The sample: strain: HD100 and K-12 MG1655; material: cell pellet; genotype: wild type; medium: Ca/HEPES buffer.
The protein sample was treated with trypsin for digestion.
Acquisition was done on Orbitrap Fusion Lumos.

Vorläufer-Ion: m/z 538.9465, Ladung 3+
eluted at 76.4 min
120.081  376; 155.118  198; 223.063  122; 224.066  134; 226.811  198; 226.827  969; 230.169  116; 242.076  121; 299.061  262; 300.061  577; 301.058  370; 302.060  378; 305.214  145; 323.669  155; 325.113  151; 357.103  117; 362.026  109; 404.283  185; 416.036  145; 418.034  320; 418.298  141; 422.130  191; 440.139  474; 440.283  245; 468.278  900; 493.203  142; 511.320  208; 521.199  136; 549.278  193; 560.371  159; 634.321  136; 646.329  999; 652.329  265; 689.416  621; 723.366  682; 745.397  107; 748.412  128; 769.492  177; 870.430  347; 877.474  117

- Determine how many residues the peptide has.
  The peptide is 11 residues long.

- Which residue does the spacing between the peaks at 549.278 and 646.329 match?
  Gap of 97.051 observed, consistent with residue mass 97.053 for proline (P).

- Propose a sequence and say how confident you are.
  (+304.21)-MESAFVPSTWR
Probability correct: 99%

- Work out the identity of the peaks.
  {"646.329": "y5", "723.366": "b4", "120.081": "Imm-F", "870.430": "b5", "652.329": "b3", "549.278": "y4", "323.669": "y5++", "305.214": "cleaved tag", "634.321": "b3-H2O", "745.397": "y6"}

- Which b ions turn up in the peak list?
  b3, b4 and b5.